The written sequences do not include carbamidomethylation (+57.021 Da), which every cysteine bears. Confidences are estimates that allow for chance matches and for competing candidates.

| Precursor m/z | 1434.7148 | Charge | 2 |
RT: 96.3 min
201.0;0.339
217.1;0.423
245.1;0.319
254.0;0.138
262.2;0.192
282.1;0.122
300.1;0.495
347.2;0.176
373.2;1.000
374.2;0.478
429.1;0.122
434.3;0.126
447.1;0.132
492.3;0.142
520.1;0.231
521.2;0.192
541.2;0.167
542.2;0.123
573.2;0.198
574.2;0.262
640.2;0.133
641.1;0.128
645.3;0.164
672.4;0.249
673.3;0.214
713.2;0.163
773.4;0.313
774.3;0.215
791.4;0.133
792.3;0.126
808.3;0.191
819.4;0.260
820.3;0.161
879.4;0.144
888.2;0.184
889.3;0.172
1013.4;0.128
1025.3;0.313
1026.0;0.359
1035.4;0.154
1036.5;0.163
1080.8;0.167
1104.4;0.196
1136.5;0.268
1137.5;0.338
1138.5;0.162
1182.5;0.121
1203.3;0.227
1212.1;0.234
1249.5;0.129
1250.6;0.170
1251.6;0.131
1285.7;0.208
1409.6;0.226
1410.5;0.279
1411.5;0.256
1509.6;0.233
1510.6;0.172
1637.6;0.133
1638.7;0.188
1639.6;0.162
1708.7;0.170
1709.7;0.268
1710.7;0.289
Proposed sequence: EAVFPFQPGSVAEVCITFDQ[Deamidated]ANLTVK
How sure: fair, 75%
Alternatives: EAVFPFQPGSVAEVCITFDQANLTVK picked at isotope +1 (speculative, 15%)
From protein: Galectin-1 (LGALS1, P09382)
Protein's organism: Homo sapiens
Precursor neutral mass: 2867.415 Da
Identified fragments (top candidate): 347.2 = y3, 574.2 = y5, 645.3 = y6, 774.3 = y7, 889.3 = y8, 1036.5 = y9, 1137.5 = y10, 1250.6 = y11, 1410.5 = y12, 1509.6 = y13, 1638.7 = y14, 1709.7 = y15, 1025.3 = y19++, 201.0 = b2, 300.1 = b3, 447.1 = b4, 819.4 = b7, 282.1 = b3-H2O, 429.1 = b4-H2O, 791.4 = a7, 820.3 = b7 iso1, 1138.5 = y10 iso1, 1251.6 = y11 iso1, 1411.5 = y12 iso1, 1510.6 = y13 iso1, 1639.6 = y14 iso1, 1710.7 = y15 iso1

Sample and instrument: Biological source: Homo sapiens. Sample conditions: material: skeletal muscle biopsy; clinical group: healthy (no neuromuscular disorder); extract: whole tissue protein lysate, tryptic digest. Digestion: trypsin. Instrument used: Orbitrap Fusion Lumos. Fragmentation used: HCD. Expect fragment mass errors of up to 0.5 m/z.